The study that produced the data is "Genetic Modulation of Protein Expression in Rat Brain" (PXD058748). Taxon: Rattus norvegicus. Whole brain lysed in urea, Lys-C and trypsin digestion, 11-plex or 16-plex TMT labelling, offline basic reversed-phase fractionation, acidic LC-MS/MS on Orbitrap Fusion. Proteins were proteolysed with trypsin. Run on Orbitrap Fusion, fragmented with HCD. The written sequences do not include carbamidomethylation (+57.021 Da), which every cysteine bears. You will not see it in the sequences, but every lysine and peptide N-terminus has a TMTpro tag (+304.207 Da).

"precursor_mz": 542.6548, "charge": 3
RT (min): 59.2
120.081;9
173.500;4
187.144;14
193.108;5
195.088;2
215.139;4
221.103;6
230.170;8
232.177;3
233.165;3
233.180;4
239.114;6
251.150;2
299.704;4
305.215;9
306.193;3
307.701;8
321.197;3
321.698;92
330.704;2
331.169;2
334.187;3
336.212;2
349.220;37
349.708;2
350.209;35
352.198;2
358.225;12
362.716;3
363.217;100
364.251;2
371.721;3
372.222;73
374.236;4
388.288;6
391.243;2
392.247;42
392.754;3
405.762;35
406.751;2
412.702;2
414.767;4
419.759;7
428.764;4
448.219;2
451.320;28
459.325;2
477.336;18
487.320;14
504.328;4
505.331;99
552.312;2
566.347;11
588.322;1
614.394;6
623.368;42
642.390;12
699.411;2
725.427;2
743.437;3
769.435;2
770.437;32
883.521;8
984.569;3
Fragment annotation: 120.081 is imm F, 187.144 is internal TL-CO, 215.139 is internal TL, 221.103 is internal HT-H2O, 239.114 is internal HT, 251.150 is internal IH, 305.215 is tag ion, 321.698 is b3^2, 334.187 is internal IHT-H2O, 352.198 is internal IHT, 363.217 is b4-H2O^2, 364.251 is a1, 372.222 is b4^2, 392.247 is b1, 419.759 is b5-H2O^2, 428.764 is b5^2, 451.320 is y1, 477.336 is a2, 487.320 is b2-H2O, 505.331 is b2, 552.312 is y7-H2O^2, 566.347 is y2, 588.322 is b8^2, 614.394 is a3, 623.368 is y3, 642.390 is b3, 725.427 is b4-H2O, 743.437 is b4, 770.437 is y4, 883.521 is y5, 984.569 is y6
Assignment: SIHTLFGDK
Confidence in the match: likely, 75%
Also possible: SLHTLFGDK (unlikely, 25%)
Measured neutral mass: 1624.943 Da